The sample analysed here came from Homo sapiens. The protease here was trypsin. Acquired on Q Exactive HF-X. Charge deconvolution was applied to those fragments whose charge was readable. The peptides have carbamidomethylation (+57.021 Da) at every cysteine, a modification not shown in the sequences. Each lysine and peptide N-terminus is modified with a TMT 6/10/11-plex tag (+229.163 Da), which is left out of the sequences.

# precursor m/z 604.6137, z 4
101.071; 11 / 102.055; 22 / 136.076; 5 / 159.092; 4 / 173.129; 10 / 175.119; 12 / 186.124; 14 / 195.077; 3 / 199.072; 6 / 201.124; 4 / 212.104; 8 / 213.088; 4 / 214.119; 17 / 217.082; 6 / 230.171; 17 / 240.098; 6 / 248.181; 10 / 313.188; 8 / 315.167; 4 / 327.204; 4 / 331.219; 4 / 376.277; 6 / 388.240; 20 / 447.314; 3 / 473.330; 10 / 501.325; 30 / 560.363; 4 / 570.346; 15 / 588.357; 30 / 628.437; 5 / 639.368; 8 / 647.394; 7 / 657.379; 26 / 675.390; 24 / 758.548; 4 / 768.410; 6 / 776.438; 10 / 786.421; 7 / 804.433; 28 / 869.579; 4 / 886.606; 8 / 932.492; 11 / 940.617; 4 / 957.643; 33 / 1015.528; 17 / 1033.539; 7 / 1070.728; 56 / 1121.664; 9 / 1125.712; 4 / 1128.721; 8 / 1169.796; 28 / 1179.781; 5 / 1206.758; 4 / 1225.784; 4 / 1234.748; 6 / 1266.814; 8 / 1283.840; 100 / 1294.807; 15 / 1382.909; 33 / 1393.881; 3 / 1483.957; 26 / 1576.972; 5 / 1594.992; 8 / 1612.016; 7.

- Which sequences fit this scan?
  - TGLSSEQTVNVLAQILKR	0.99

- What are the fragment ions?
  - 101.07: immonium Q
- 102.06: immonium E
- 173.13: internal-LS-CO
- 175.12: y1
- 186.12: internal-VN-CO
- 199.07: internal-SE-H2O
- 201.12: internal-LS
- 214.12: internal-VN
- 217.08: internal-SE
- 230.17: intact tag
- 313.19: internal-VNV
- 315.17: internal-TVN
- 327.20: internal-NVL
- 331.22: b1
- 388.24: b2
- 473.33: a3
- 501.33: b3
- 560.36: a4
- 570.35: b4-H2O
- 588.36: b4
- 628.44: y3-NH3
- 647.39: a5
- 657.38: b5-H2O
- 675.39: b5
- 758.55: y4
- 776.44: a6
- 786.42: b6-H2O
- 804.43: b6
- 869.58: y5-NH3
- 886.61: y5
- 932.49: b7
- 940.62: y6-NH3
- 957.64: y6
- 1015.53: b8-H2O
- 1033.54: b8
- 1070.73: y7
- 1169.80: y8
- 1266.81: y9-NH3
- 1283.84: y9
- 1382.91: y10
- 1483.96: y11
- 1594.99: y12-NH3
- 1612.02: y12